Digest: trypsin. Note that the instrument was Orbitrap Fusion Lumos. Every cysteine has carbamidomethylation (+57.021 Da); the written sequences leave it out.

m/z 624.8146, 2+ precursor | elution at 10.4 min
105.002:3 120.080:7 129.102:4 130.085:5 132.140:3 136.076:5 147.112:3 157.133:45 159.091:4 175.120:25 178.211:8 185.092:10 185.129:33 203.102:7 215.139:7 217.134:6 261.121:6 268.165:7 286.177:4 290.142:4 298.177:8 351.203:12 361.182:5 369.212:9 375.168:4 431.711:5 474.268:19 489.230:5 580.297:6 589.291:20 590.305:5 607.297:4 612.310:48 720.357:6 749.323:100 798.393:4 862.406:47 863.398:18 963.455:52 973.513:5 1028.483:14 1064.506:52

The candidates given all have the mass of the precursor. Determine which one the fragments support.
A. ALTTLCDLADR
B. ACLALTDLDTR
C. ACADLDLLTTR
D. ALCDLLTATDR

A = ALTTLCDLADR.

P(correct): 0.99
Assignments:
a2: 157.133
y1: 175.120
TT-H2O internal: 185.092
b2: 185.129
TT internal: 203.102
LT internal: 215.139
b3-H2O: 268.165
b3: 286.177
y2: 290.142
y3: 361.182
b4-H2O: 369.212
y6++: 375.168
y7++: 431.711
y4: 474.268
y10-H2O++: 580.297
y5: 589.291
y6: 749.323
y7: 862.406
y8: 963.455
y9: 1064.506